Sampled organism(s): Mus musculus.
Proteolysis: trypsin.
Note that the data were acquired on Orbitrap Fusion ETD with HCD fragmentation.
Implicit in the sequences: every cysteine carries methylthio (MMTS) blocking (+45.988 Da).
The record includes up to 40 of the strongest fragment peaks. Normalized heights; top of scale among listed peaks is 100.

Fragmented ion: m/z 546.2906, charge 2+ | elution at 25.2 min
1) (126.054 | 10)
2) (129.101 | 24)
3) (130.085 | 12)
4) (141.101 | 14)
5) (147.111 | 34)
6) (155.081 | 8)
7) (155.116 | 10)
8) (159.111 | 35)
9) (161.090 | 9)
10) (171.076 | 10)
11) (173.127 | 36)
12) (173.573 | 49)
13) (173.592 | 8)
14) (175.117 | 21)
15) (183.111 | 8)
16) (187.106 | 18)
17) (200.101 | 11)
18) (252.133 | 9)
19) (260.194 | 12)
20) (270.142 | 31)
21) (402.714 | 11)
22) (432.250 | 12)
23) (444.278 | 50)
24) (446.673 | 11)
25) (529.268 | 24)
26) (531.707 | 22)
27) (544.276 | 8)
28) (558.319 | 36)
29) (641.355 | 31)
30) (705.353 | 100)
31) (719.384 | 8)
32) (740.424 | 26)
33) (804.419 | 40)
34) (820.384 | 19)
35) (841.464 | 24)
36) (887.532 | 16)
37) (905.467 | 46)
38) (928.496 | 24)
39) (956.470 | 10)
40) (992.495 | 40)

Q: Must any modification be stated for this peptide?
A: Yes. On the peptide: oxidation on M5.

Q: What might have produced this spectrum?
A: {"VSTVM(ox)NPSIK": 0.99}

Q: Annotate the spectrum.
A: 129.101 (y1-H2O); 130.085 (y1-NH3); 147.111 (y1); 159.111 (a2); 187.106 (b2); 260.194 (y2); 270.142 (b3-H2O); 402.714 (y7++); 444.278 (y4); 558.319 (y5); 641.355 (y6-CH4SO); 705.353 (y6); 740.424 (y7-CH4SO); 804.419 (y7); 841.464 (y8-CH4SO); 905.467 (y8); 928.496 (y9-CH4SO); 992.495 (y9)